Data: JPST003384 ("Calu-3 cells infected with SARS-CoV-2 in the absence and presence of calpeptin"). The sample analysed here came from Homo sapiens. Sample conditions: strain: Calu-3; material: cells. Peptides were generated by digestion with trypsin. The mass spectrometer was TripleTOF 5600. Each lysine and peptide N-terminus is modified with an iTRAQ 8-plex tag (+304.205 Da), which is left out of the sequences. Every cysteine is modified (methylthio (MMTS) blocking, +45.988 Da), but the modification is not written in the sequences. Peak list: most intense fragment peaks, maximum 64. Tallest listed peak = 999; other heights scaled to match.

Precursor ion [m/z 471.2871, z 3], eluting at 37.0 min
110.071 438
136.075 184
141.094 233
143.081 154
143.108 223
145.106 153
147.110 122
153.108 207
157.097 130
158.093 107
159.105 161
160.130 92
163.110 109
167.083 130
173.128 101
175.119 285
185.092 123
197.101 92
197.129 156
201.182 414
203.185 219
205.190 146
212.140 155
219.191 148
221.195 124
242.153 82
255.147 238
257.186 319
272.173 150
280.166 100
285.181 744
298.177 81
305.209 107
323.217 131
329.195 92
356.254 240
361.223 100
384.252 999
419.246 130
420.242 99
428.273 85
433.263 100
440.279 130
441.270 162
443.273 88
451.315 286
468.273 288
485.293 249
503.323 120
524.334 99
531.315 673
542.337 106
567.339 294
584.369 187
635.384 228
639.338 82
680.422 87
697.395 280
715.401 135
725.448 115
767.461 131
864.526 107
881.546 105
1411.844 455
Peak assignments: y1 +K 451.32, y5 881.55, y5^2+ 441.27, b2 +EP 531.32, b4 +PS 715.40, y3-NH3 680.42, y4-NH3 767.46, y5-NH3 864.53, b4-H2O 697.40, a2 503.32, prec 1411.84
Leading candidate: EPPSFVK
Posterior probability: 0.80
Close rivals: n/a
Observed mass: 1410.839 Da